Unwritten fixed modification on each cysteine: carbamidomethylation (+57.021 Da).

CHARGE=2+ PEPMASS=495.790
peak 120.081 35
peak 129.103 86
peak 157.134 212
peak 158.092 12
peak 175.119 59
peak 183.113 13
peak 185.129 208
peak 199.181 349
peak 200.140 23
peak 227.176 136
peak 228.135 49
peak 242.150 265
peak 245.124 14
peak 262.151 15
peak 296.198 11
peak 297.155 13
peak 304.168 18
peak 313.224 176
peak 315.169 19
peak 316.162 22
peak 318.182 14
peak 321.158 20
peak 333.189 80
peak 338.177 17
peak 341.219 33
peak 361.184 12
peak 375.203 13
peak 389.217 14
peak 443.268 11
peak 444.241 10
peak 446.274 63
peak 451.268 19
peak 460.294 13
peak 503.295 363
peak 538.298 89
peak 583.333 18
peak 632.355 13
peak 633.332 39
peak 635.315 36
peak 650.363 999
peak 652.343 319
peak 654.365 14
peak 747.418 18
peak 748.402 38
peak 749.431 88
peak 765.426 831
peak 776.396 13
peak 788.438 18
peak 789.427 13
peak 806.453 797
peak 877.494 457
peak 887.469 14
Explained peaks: 175.119: y1; 262.151: y2; 333.189: y3; 446.274: y4; 503.295: y5; 650.363: y6; 749.431: y7; 806.453: y8; 877.494: y9; 185.129: b2; 242.150: b3; 341.219: b4; 158.092: y1-NH3; 245.124: y2-NH3; 316.162: y3-NH3; 632.355: y6-H2O; 633.332: y6-NH3; 788.438: y8-H2O; 789.427: y8-NH3; 157.134: a2; 313.224: a4; 228.135: internal-AGV; 304.168: internal-GVF; 318.182: internal-FGI; 375.203: internal-AGVF; 389.217: internal-FGIA; 120.081: imm F
Possible sequences: {"LAGVFGIASR": 0.99}
Mods: none | Molecular formula: C45H75N13O12 | Species: Trichoplusia ni | Measured neutral mass: 989.565 Da | Order not shown by the fragments: none

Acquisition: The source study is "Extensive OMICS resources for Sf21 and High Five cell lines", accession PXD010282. The study covers Spodoptera frugiperda and Trichoplusia ni. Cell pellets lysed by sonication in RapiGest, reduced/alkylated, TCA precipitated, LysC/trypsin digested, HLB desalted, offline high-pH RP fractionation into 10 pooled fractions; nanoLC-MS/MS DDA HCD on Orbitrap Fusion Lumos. Experimental condition: strain: High Five; material: cells; extract: tryptic peptides, high pH reversed-phase prefractionated; method: MaxQuant Andromeda peak list, HCD FTMS. Digested with trypsin. The software merged each recognised isotope cluster into one peak at charge 1.